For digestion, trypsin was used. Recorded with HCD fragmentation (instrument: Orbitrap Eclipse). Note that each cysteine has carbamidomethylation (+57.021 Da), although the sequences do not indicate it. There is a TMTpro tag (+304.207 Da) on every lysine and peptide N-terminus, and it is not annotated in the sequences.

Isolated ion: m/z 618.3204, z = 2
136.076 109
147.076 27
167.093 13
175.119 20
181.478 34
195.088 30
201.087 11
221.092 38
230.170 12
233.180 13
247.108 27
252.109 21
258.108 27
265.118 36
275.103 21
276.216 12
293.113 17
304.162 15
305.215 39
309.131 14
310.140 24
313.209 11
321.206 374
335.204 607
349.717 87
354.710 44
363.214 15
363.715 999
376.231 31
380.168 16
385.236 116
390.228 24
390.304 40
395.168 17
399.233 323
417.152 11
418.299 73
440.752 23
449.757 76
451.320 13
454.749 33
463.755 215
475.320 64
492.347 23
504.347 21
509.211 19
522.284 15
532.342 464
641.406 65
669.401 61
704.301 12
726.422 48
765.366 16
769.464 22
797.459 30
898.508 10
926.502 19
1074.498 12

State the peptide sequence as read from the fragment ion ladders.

Charge 2+ and m/z 618.3204 put the neutral mass of the precursor at 1234.626 Da.

Starting from water plus a proton (19.018), the y series reads from the C-terminus:
y? 147.076: +128.058 = a gap that may be Q, or A + G (this step gives no order)
y? 310.140: +163.064 = Y
y? 704.301: +394.161 = a gap, not read here
Difference between MH+ and the last y ion: 531.33 = a gap that may be A + R, or L/I + N, or Q + V, after taking off the terminal +304.21 (this step gives no order)

The b ions, taken from the N-terminus, build up from a proton (1.007):
b1 418.299: +417.292 = L/I with the terminal +304.21
b2 475.320: +57.021 = G
b3 532.342: +57.022 = G
b4 669.401: +137.059 = H
b5 726.422: +57.021 = G
b6 797.459: +71.037 = A
b7 926.502: +129.043 = E
Difference between MH+ less water and the last b ion: 291.12 = a gap that may be Q + Y (this step gives no order)

That gives LGGHGAEY<128.058>; these steps do not settle the rest. I and L are not distinguished.

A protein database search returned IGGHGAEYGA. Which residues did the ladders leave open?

Gap 128.058 -> GA (128.059)
Calculated mass 1234.627 Da; observed 1234.626 Da.

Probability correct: 99%
Interpreted peaks:
136.076,immonium Y
147.076,y2
167.093,internal GH-CO
195.088,internal GH
201.087,internal AE
221.092,internal YG
252.109,internal GGH
258.108,internal GAE
265.118,internal EY-CO
275.103,internal EY-H2O
293.113,internal EY
305.215,tag ion
309.131,internal GGHG
310.140,y3
354.710,b5-H2O++
363.715,b5++
390.228,b6-H2O++
390.304,a1
395.168,internal HGAE
399.233,b6++
418.299,b1
454.749,b7-H2O++
463.755,b7++
475.320,b2
504.347,a3
532.342,b3
641.406,a4
669.401,b4
704.301,y7
726.422,b5
769.464,a6
797.459,b6
898.508,a7
926.502,b7